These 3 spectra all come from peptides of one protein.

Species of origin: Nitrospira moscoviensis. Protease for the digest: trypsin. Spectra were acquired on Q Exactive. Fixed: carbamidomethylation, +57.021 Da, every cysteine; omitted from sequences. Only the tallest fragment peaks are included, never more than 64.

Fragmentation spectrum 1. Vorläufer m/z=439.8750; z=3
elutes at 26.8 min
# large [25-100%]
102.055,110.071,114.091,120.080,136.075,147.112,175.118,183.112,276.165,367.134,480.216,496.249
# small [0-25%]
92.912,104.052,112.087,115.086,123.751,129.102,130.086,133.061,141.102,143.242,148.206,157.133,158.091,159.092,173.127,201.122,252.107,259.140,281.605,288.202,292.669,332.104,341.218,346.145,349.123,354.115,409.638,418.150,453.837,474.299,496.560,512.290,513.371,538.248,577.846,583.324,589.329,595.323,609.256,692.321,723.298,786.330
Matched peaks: y(4) = 496.25 | y(1) = 175.12 | Imm-H = 110.07 | b(4) = 480.22 | b(3) = 367.13 | Imm-Y = 136.08 | Imm-E = 102.06 | y(2) = 276.17 | y(2)-NH3 = 259.14 | b(5) = 609.26 | b(3)-H2O = 349.12 | b(6) = 723.30 | b(2) = 252.11 | Imm-R-NH3 = 112.09 | y(5) = 595.32 | y(1)-NH3 = 158.09 | y(6)-NH3 = 692.32
Best match: HNDLENVGYTR
Match confidence: 99%

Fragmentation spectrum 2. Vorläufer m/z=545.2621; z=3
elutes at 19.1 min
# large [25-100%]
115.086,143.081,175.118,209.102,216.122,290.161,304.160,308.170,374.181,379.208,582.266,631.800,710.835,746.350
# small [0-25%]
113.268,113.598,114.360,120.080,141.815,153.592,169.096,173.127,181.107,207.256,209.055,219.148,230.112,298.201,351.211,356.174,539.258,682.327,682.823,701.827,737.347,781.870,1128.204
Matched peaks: b(2) = 143.08 | y(14)^2 = 746.35 | a(2) = 115.09 | y(13)^2 = 710.84 | y(10)^2 = 582.27 | y(2) = 304.16 | y(1) = 175.12 | y(11)^2 = 631.80 | y(14)-H2O^2 = 737.35 | y(12)^2 13C = 682.82 | y(13)-H2O^2 = 701.83 | y(12)^2 = 682.33 | y(15)^2 = 781.87 | internal AGT = 230.11 | prec-H2O^3 = 539.26
Best match: AAAGTVSEATRGEEER
Match confidence: 99%

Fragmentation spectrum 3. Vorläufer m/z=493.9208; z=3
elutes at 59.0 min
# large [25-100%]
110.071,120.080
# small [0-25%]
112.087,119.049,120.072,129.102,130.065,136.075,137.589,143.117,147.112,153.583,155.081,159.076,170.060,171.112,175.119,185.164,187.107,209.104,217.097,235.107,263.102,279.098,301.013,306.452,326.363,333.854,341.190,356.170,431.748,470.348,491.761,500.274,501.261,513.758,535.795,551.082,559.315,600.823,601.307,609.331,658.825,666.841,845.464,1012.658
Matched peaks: Imm-F = 120.08 | Imm-H = 110.07 | y(9)^2 = 535.80 | y(10)^2 = 609.33 | y(11)^2 = 666.84 | y(8)^2 = 500.27 | y(1) = 175.12 | b(2) = 263.10 | a(2) = 235.11 | y(5) = 559.32 | y(8)-NH3^2 = 491.76 | y(7)^2 = 431.75 | y(7)-NH3 = 845.46 | Imm-R-NH3 = 112.09 | y(10)-NH3^2 = 600.82 | internal AH = 209.10 | internal FAH = 356.17
Best match: FDFAHFRPLSSR
Match confidence: 99%

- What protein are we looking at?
  Alanine--tRNA ligase (alaS, A0A0K2GD80).

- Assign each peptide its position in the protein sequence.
  HNDLENVGYTR (75-85), AAAGTVSEATRGEEER (343-358), FDFAHFRPLSSR (597-608).

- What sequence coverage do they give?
  Covered: 39 of 877 residues = 4%.